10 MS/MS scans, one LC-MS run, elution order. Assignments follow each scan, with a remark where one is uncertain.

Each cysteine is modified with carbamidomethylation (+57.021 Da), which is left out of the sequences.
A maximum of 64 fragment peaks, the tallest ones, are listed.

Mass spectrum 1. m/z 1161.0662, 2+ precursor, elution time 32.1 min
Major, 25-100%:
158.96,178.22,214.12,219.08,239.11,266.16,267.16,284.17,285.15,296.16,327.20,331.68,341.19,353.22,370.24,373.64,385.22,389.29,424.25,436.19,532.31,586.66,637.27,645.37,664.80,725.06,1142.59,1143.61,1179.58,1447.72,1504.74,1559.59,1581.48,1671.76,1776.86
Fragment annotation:
284.17  y2
385.22  y3
645.37  y5
1447.72  y13
1504.74  y14
1776.86  y17
214.12  b3
327.20  b4
266.16  y2-H2O
Best candidate: GGVLAM[Oxidation]ANSGPATNGSQFFITHK - very likely, 90%
Modifications: oxidation on M6 | Calculated mass: 2320.1270 Da | Cleavages seen: 8 of 22 | Order taken from the database: G1-V3, A5-M6, A7-S9, P11-F18, F19-I20, H22-K23

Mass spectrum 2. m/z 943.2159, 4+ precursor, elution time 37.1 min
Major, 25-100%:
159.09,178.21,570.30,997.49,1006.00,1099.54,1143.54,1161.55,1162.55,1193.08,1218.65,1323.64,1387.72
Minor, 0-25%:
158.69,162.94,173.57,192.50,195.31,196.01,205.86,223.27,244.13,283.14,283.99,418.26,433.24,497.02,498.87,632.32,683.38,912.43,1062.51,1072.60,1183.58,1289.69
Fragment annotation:
433.24  y4
570.30  y5
683.38  y6
1218.65  y10
1289.69  y11
1006.00  y18^2+
1161.55  b11
1387.72  b13
997.49  y18-NH3^2+
283.14  b3-H2O
1143.54  b11-H2O
1099.54  b21-H2O^2+
159.09  imm W
1162.55  b11 13C
Best candidate: DGKPVNYQTGTIIWGEPGTNSQHAFFQLIHQGTK - toss-up, 60%

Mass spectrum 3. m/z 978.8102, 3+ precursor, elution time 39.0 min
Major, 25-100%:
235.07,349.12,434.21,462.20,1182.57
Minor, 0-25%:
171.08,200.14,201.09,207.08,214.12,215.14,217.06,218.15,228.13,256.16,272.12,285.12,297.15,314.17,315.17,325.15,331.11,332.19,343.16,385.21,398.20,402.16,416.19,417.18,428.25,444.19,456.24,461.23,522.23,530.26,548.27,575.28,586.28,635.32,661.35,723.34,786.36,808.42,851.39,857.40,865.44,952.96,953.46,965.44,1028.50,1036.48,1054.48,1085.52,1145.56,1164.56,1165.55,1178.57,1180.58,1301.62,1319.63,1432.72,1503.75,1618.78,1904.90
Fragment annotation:
218.15  y2
332.19  y3
461.23  y4
548.27  y5
661.35  y6
808.42  y7
865.44  y8
1028.50  y9
1085.52  y10
1182.57  y11
1319.63  y12
1432.72  y13
1503.75  y14
1618.78  y15
1904.90  y18
952.96  y18^2+
1180.58  y23^2+
235.07  b2
349.12  b3
462.20  b4
575.28  b5
200.14  y2-H2O
315.17  y3-NH3
1164.56  y11-H2O
1165.55  y11-NH3
1301.62  y12-H2O
171.08  b2-CH4SO
217.06  b2-H2O
285.12  b3-CH4SO
331.11  b3-H2O
398.20  b4-CH4SO
444.19  b4-H2O
207.08  a2
434.21  a4
201.09  int(AE)
214.12  int(AAA)
215.14  int(IT)
228.13  int(NI)
256.16  int(IAA)
272.12  int(AAE)
314.17  int(AEI)
343.16  int(AAAE)
385.21  int(AAEI)
402.16  int(TNAD)
428.25  int(SNII)
522.23  int(PGYGF)
635.32  int(PGYGFL)
953.46  y18^2+ 13C
Best candidate: M[Oxidation]SNIIAAAEITNADAIHPGYGFLSENAK - near certain, 99%
Modifications: oxidation on M1 | Calculated mass: 2933.4229 Da | Cleavages seen: 19 of 27 | Order taken from the database: M1-S2, A6-I10, T11-A13, A27-K28

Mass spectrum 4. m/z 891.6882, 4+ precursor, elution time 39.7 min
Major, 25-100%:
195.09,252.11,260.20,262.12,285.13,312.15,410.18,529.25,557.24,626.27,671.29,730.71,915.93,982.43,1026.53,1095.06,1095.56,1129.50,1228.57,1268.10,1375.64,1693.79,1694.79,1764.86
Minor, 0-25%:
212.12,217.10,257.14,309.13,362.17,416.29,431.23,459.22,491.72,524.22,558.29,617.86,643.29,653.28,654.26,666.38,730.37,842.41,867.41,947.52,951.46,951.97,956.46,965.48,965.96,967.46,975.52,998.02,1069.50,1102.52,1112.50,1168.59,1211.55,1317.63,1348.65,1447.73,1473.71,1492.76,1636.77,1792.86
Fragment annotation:
260.20  y2
416.29  y4
666.38  y6
617.86  y11^2+
998.02  y19^2+
1026.53  y20^2+
1095.06  y21^2+
730.37  y21^3+
1168.59  y22^2+
262.12  b2
557.24  b5
671.29  b6
867.41  b8
982.43  b9
491.72  b9^2+
1129.50  b10
1228.57  b11
1375.64  b12
653.28  b6-H2O
654.26  b6-NH3
1211.55  b11-NH3
529.25  a5
643.29  a6
195.09  int(GH)
252.11  int(HN)
257.14  int(FH-CO)
285.13  int(FH)
309.13  int(GHN)
312.15  int(PVD)
362.17  int(VDF)
410.18  int(NTGH)
459.22  int(PVDF)
558.29  int(PVDFV)
730.71  y21^3+ 13C
1095.56  y21^2+ 13C
Best candidate: FNTGHNPVDFVFHGGSGSTLEEIREGISYGVIK - very likely, 90%
Modifications: none | Calculated mass: 3562.7481 Da | Cleavages seen: 14 of 32 | Order taken from the database: F1-N2, T3-H5, P7-V8, G15-E22, I23-I27, S28-Y29, G30-V31, I32-K33

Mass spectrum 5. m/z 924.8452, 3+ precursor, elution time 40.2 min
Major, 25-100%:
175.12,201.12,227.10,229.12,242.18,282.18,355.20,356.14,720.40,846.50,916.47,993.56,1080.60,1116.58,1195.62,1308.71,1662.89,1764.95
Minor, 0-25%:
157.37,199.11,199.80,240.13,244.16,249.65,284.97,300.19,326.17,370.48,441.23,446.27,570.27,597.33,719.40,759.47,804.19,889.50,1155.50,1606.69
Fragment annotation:
175.12  y1
446.27  y4
759.47  y7
846.50  y8
993.56  y9
1080.60  y10
1195.62  y11
1308.71  y12
1662.89  y15
1116.58  y20^2+
300.19  b3
282.18  b3-H2O
199.11  int(TP)
201.12  int(SI)
227.10  int(PE)
229.12  int(LD)
242.18  int(LK)
355.20  int(KPE)
356.14  int(PEE)
441.23  int(EITP)
570.27  int(PEEIT)
Best candidate: VSILKPEEITPEKLDSFSTVITGIR - very likely, 90%
Modifications: none | Calculated mass: 2771.5321 Da | Cleavages seen: 11 of 24 | Order taken from the database: V1-I3, L4-K5, P6-T10, P11-K13, T19-I21, T22-I24

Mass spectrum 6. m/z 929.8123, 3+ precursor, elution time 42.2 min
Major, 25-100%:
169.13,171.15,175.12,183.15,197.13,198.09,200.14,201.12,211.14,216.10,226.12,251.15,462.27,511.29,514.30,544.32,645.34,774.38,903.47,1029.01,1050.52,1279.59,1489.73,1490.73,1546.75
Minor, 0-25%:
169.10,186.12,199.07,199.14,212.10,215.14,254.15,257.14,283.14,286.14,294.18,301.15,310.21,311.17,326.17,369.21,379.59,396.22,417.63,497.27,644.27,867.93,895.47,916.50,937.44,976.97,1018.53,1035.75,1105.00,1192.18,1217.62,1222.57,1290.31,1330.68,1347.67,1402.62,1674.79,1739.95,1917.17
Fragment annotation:
175.12  y1
514.30  y4
645.34  y5
774.38  y6
937.44  y7
1050.52  y8
1222.57  y10
1279.59  y11
1489.73  y13
1546.75  y14
1029.01  y19^2+
199.14  b2
497.27  y4-NH3
396.22  b4-H2O
171.15  a2
286.14  int(IDG)
301.15  int(DGK)
326.17  int(PID)
511.29  int(PIDGK)
1490.73  y13 13C
Best candidate: VVNTLGFPIDGKGPIGGDLYEMPLER - very likely, 90%
Modifications: none | Calculated mass: 2786.4313 Da | Cleavages seen: 12 of 25 | Order taken from the database: N3-F7, P8-K12, P14-I15, G17-D18, P23-E25

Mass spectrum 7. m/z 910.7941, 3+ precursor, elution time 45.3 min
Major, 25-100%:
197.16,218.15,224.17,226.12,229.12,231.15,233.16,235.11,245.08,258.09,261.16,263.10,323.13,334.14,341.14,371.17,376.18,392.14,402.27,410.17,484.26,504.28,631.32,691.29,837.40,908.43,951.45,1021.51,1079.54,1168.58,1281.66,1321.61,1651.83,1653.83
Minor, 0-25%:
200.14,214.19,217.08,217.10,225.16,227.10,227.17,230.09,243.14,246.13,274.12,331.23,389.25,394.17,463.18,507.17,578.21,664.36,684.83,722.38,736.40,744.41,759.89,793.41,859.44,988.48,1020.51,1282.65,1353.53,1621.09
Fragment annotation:
218.15  y2
331.23  y3
402.27  y4
664.36  y6
793.41  y7
908.43  y8
1021.51  y9
1168.58  y10
1281.66  y11
1651.83  y14
389.25  b3
504.28  b4
722.38  b6
837.40  b7
951.45  b8
1079.54  b9
200.14  y2-H2O
224.17  b2-H2O
225.16  b2-NH3
214.19  a2
334.14  int(DFA)
371.17  int(PCI)
376.18  int(IFD)
392.14  int(DEF)
410.17  int(FDF)
463.18  int(EFDA)
484.26  int(PCIL)
507.17  int(DEFD)
631.32  int(PCILF)
744.41  int(PCILFL)
Best candidate: KIFDFADNKPCILFLDEFDAIAK - near certain, 99%
Modifications: only the fixed ones | Calculated mass: 2729.3775 Da | Cleavages seen: 15 of 22 | Order taken from the database: K1-F3, F5-A6, P10-I12, F18-D19, A22-K23

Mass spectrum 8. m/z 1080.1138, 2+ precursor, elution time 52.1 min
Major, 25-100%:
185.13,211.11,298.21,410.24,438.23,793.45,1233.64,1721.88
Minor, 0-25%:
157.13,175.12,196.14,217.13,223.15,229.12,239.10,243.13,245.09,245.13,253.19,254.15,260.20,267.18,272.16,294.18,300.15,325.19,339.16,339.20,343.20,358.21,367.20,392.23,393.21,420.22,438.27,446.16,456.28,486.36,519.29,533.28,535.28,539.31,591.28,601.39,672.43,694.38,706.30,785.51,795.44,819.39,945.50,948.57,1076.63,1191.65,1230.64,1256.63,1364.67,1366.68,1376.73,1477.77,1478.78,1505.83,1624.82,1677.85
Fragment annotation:
260.20  y2
486.36  y4
601.39  y5
672.43  y6
785.51  y7
948.57  y8
1076.63  y10
1191.65  y11
1376.73  y13
185.13  b2
298.21  b3
157.13  a2
Best candidate: IALITGITGQDGAYLADLLLK - near certain, 99%
Modifications: none | Calculated mass: 2158.2249 Da | Cleavages seen: 11 of 20 | Order taken from the database: I1-A2, I4-T8, G9-Q10, G12-A13, L20-K21

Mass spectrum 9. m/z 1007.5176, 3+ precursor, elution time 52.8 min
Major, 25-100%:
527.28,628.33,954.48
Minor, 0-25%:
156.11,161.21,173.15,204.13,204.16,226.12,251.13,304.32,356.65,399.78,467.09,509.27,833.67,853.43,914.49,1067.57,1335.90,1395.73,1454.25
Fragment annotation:
204.13  y2
527.28  y5
628.33  y6
853.43  y8
1067.57  y10
954.48  b8
509.27  y5-H2O
226.12  int(PQ)
Best candidate: NLQQVEELAEQIIGM[Oxidation]QLITPQTPPEGK - very likely, 90%
Modifications: oxidation on M15 | Calculated mass: 3019.5536 Da | Cleavages seen: 6 of 26 | Order taken from the database: N1-L8, A9-L17, I18-T19, P20-Q21, P23-E25, G26-K27

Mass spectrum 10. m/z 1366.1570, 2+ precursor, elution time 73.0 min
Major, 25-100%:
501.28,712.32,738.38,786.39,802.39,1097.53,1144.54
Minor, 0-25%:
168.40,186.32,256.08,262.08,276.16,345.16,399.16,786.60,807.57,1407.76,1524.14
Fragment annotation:
276.16  y2
501.28  y4
786.39  y7
1144.54  y11
345.16  b3
Best candidate: NMVTGAAQM[Oxidation]DGAILVVAATDGPMPQTR - long shot, 35%; or NM[Oxidation]VTGAAQMDGAILVVAATDGPMPQTR - long shot, 25%
Localization is not certain.

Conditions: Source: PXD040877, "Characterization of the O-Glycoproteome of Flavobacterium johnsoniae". The sample was sourced from Flavobacterium johnsoniae UW101. Sample conditions: strain: UW101; material: soluble fraction; extract: SDS-PAGE gel bands, trypsin digest. Proteolytic enzyme: trypsin. The data come from Orbitrap Fusion Lumos.